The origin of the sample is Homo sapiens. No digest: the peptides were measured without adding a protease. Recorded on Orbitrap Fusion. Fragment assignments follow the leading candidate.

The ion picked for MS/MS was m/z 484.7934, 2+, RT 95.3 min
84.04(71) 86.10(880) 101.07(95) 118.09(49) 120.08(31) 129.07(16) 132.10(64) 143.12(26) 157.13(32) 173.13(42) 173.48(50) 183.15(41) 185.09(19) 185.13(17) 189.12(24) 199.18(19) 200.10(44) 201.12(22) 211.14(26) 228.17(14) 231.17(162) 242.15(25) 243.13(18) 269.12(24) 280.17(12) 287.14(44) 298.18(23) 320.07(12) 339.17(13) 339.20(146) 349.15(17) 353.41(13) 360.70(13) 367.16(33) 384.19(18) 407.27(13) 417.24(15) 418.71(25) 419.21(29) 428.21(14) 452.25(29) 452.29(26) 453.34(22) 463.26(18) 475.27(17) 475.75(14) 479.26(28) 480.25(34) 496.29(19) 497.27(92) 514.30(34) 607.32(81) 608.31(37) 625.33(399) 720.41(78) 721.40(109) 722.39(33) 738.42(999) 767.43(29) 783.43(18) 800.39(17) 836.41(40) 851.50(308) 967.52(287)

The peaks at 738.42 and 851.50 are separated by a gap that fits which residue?
gap=113.08; residue=leucine or isoleucine (L/I); residue mass=113.08

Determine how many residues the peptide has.
The peptide has 9 residues.

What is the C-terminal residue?
The residue is valine (V).

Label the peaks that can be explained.
| m/z | ion |
|---|---|
| 118.09 | y1 |
| 231.17 | y2 |
| 200.10 | b2 |
| 287.14 | b3 |
| 384.19 | b4 |
| 497.27 | b5 |
| 625.33 | b6 |
| 738.42 | b7 |
| 851.50 | b8 |
| 269.12 | b3-H2O |
| 367.16 | b4-NH3 |
| 479.26 | b5-H2O |
| 480.25 | b5-NH3 |
| 607.32 | b6-H2O |
| 720.41 | b7-H2O |
| 721.40 | b7-NH3 |
| 101.07 | a1 |
| 183.15 | int PL-CO |
| 185.09 | int SP |
| 211.14 | int PL |
| 242.15 | int LQ |
| 280.17 | int SPL-H2O |
| 298.18 | int SPL |
| 339.20 | int PLQ |
| 452.29 | int PLQI |
| 84.04 | imm(Q-NH3) |
| 86.10 | imm(L/I) |

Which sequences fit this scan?
QASPLQILV
Conf.: very strong, 99%
Not ruled out: none close

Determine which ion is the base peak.
That peak, m/z 738.42, is b7: the first 7 residues (QASPLQI), charge 1+.